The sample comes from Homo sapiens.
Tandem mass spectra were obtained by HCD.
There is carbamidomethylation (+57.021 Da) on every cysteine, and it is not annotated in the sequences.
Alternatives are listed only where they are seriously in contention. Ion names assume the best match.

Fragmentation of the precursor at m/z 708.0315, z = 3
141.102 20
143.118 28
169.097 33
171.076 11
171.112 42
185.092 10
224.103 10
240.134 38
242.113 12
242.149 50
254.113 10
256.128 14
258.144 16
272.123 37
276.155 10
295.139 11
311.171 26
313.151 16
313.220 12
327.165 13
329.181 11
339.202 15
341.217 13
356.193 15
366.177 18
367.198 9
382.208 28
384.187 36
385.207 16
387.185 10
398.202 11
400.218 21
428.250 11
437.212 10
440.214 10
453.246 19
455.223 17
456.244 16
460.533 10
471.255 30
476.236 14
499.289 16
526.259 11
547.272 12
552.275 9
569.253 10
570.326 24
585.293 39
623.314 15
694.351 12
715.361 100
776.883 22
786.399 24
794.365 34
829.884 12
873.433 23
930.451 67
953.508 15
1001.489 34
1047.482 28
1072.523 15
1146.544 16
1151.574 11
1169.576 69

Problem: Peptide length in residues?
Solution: The peptide has 25 residues.

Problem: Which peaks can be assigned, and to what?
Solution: AP-CO internal 141.102, a2 143.118, AP internal 169.097, b2 171.112, PGS-H2O internal 224.103, AAP internal 240.134, PGS internal 242.113, b3 242.149, AAE-H2O internal 254.113, SAP internal 256.128, y2-H2O 258.144, AAE internal 272.123, y2 276.155, AAPA internal 311.171, APGS internal 313.151, SAAP internal 327.165, AVSA internal 329.181, b4 341.217, PGSAA internal 384.187, y3-H2O 387.185, b5 428.250, PAAAE internal 440.214, PAAGSA internal 455.223, y4 476.236, b6 499.289, y5 547.272, PAAAEE internal 569.253, b7 570.326, y13²⁺ 585.293, y7 715.361, y18²⁺ 776.883, y8 786.399, y9 873.433, y10 930.451, b12 953.508, y11 1001.489, y12 1072.523, y13-H2O 1151.574, y13 1169.576

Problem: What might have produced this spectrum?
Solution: AVAVSAAPGSAAPAAGSAPAAAEEK (confidence 99%)

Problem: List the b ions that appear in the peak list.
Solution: b2, b3, b4, b5, b6, b7 and b12.

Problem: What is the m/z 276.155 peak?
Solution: The ion observed at m/z 276.155 is y2. It represents the last 2 residues (EK), charge 1+.

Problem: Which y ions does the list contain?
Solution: y2, y4, y5, y7, y8, y9, y10, y11, y12, y13 and y18.